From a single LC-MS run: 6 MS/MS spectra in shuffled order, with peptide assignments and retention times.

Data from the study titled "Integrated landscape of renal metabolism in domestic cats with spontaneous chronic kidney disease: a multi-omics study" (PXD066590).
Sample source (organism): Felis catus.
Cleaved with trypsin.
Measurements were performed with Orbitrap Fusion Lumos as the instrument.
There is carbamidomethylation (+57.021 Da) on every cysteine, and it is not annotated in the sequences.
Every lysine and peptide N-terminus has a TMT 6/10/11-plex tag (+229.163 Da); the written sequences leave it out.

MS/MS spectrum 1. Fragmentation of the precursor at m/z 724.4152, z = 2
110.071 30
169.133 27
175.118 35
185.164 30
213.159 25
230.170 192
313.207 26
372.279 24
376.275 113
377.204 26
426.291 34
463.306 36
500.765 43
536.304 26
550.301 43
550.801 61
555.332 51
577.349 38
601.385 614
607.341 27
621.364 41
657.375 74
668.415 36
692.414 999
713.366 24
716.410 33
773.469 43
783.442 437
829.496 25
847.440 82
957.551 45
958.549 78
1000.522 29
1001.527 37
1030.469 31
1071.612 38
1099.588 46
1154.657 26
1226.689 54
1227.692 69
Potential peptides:
* M(ox)LELDPQK: very high
Fragment assignments:
110.071 30 unassigned
169.133 27 unassigned
175.118 35 unassigned
185.164 30 unassigned
213.159 25 unassigned
230.170 192 intact tag
313.207 26 unassigned
372.279 24 unassigned
376.275 113 y1
377.204 26 b1
426.291 34 b2-64
463.306 36 unassigned
500.765 43 unassigned
536.304 26 unassigned
550.301 43 unassigned
550.801 61 unassigned
555.332 51 b3-64
577.349 38 unassigned
601.385 614 y3
607.341 27 unassigned
621.364 41 unassigned
657.375 74 unassigned
668.415 36 b4-64
692.414 999 p-64^2+
713.366 24 unassigned
716.410 33 y4
773.469 43 unassigned
783.442 437 b5-64
829.496 25 y5
847.440 82 b5
957.551 45 unassigned
958.549 78 unassigned
1000.522 29 unassigned
1001.527 37 unassigned
1030.469 31 unassigned
1071.612 38 y7
1099.588 46 unassigned
1154.657 26 unassigned
1226.689 54 unassigned
1227.692 69 unassigned
RT (min): 78.6

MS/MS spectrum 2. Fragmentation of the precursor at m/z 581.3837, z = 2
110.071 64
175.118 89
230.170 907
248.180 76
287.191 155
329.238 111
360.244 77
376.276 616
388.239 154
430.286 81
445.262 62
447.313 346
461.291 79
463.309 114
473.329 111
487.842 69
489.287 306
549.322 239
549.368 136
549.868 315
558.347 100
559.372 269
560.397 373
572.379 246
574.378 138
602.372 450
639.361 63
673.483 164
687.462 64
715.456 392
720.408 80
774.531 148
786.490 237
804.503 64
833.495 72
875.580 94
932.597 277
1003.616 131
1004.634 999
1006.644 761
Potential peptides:
* GTTILAK: very high
Fragment assignments:
110.071 64 unassigned
175.118 89 unassigned
230.170 907 intact tag
248.180 76 unassigned
287.191 155 b1
329.238 111 unassigned
360.244 77 a2
376.276 616 y1
388.239 154 b2
430.286 81 y2-17
445.262 62 unassigned
447.313 346 y2
461.291 79 a3
463.309 114 unassigned
473.329 111 unassigned
487.842 69 unassigned
489.287 306 b3
549.322 239 unassigned
549.368 136 unassigned
549.868 315 unassigned
558.347 100 unassigned
559.372 269 unassigned
560.397 373 y3
572.379 246 p-18^2+
574.378 138 a4
602.372 450 b4
639.361 63 unassigned
673.483 164 y4
687.462 64 a5
715.456 392 b5
720.408 80 unassigned
774.531 148 y5
786.490 237 b6
804.503 64 unassigned
833.495 72 unassigned
875.580 94 y6
932.597 277 unassigned
1003.616 131 unassigned
1004.634 999 unassigned
1006.644 761 unassigned
RT (min): 50.1

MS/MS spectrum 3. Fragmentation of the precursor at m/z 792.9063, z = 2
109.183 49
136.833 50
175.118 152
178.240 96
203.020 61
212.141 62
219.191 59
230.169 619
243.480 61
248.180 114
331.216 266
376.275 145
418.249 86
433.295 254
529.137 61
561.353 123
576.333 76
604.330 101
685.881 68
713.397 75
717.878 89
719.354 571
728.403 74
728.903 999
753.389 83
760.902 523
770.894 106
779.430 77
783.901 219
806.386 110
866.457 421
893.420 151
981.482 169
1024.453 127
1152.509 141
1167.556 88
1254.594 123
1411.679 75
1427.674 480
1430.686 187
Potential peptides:
* TSWDSSMQGK: very high
Fragment assignments:
109.183 49 unassigned
136.833 50 unassigned
175.118 152 unassigned
178.240 96 unassigned
203.020 61 unassigned
212.141 62 unassigned
219.191 59 unassigned
230.169 619 intact tag
243.480 61 unassigned
248.180 114 unassigned
331.216 266 b1
376.275 145 y1
418.249 86 b2
433.295 254 y2
529.137 61 unassigned
561.353 123 y3
576.333 76 a3
604.330 101 b3
685.881 68 unassigned
713.397 75 unassigned
717.878 89 unassigned
719.354 571 b4
728.403 74 unassigned
728.903 999 unassigned
753.389 83 unassigned
760.902 523 unassigned
770.894 106 unassigned
779.430 77 y5
783.901 219 p-18^2+
806.386 110 b5
866.457 421 y6
893.420 151 b6
981.482 169 y7
1024.453 127 b7
1152.509 141 b8
1167.556 88 y8
1254.594 123 y9
1411.679 75 unassigned
1427.674 480 unassigned
1430.686 187 unassigned
RT (min): 56.6

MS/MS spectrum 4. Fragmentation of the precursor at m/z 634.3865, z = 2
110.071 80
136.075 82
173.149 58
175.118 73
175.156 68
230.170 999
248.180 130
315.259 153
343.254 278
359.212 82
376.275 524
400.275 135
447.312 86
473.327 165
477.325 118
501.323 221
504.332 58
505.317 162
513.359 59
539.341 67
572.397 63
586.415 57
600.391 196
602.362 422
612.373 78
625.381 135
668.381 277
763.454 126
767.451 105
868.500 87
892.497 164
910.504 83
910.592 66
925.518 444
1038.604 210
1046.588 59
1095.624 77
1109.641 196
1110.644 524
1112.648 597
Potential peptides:
* LGTVYEK: very high
Fragment assignments:
110.071 80 unassigned
136.075 82 Imm-Y
173.149 58 unassigned
175.118 73 unassigned
175.156 68 unassigned
230.170 999 intact tag
248.180 130 unassigned
315.259 153 a1
343.254 278 b1
359.212 82 unassigned
376.275 524 y1
400.275 135 b2
447.312 86 unassigned
473.327 165 a3
477.325 118 unassigned
501.323 221 b3
504.332 58 unassigned
505.317 162 y2
513.359 59 unassigned
539.341 67 unassigned
572.397 63 a4
586.415 57 unassigned
600.391 196 b4
602.362 422 unassigned
612.373 78 unassigned
625.381 135 p-18^2+
668.381 277 y3
763.454 126 b5
767.451 105 y4
868.500 87 y5
892.497 164 b6
910.504 83 unassigned
910.592 66 unassigned
925.518 444 y6
1038.604 210 unassigned
1046.588 59 unassigned
1095.624 77 unassigned
1109.641 196 unassigned
1110.644 524 unassigned
1112.648 597 unassigned
RT (min): 61.0

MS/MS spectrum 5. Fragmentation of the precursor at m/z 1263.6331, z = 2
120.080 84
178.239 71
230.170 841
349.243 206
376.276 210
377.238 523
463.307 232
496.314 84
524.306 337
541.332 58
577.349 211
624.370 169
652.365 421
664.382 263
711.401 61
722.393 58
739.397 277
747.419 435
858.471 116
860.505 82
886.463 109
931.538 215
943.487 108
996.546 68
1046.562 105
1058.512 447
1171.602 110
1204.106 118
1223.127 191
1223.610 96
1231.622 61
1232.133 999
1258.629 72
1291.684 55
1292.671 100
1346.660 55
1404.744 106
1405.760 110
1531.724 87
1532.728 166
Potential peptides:
* FFQSFGDLSSADAIM(ox)SNSK: very high
Fragment assignments:
120.080 84 Imm-F
178.239 71 unassigned
230.170 841 intact tag
349.243 206 a1
376.276 210 y1
377.238 523 b1
463.307 232 y2
496.314 84 a2
524.306 337 b2
541.332 58 unassigned
577.349 211 y3
624.370 169 a3
652.365 421 b3
664.382 263 y4
711.401 61 a4
722.393 58 unassigned
739.397 277 b4
747.419 435 y5-64
858.471 116 a5
860.505 82 y6-64
886.463 109 b5
931.538 215 y7-64
943.487 108 b6
996.546 68 unassigned
1046.562 105 y8-64
1058.512 447 b7
1171.602 110 b8
1204.106 118 unassigned
1223.127 191 unassigned
1223.610 96 unassigned
1231.622 61 unassigned
1232.133 999 unassigned
1258.629 72 b9
1291.684 55 unassigned
1292.671 100 unassigned
1346.660 55 unassigned
1404.744 106 y12-64
1405.760 110 unassigned
1531.724 87 b12
1532.728 166 unassigned
RT (min): 147.4

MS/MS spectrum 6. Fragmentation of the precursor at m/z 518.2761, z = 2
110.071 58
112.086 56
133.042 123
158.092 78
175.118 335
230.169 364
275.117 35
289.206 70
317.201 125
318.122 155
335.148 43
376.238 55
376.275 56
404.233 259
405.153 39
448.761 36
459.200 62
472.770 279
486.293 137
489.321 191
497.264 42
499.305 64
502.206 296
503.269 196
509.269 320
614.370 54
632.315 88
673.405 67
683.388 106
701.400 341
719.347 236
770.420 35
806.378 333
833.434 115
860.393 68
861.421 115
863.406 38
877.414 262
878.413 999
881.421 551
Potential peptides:
* SSLPSCR: high
Fragment assignments:
110.071 58 unassigned
112.086 56 Imm-R-17
133.042 123 Imm-C(cam)
158.092 78 y1-17
175.118 335 y1
230.169 364 intact tag
275.117 35 unassigned
289.206 70 a1
317.201 125 b1
318.122 155 y2-17
335.148 43 y2
376.238 55 a2
376.275 56 unassigned
404.233 259 b2
405.153 39 y3-17
448.761 36 unassigned
459.200 62 unassigned
472.770 279 unassigned
486.293 137 unassigned
489.321 191 a3
497.264 42 unassigned
499.305 64 b3-18
502.206 296 y4-17
503.269 196 unassigned
509.269 320 p-18^2+
614.370 54 b4
632.315 88 y5
673.405 67 a5
683.388 106 b5-18
701.400 341 b5
719.347 236 y6
770.420 35 unassigned
806.378 333 unassigned
833.434 115 a6
860.393 68 unassigned
861.421 115 b6
863.406 38 unassigned
877.414 262 unassigned
878.413 999 unassigned
881.421 551 unassigned
RT (min): 23.1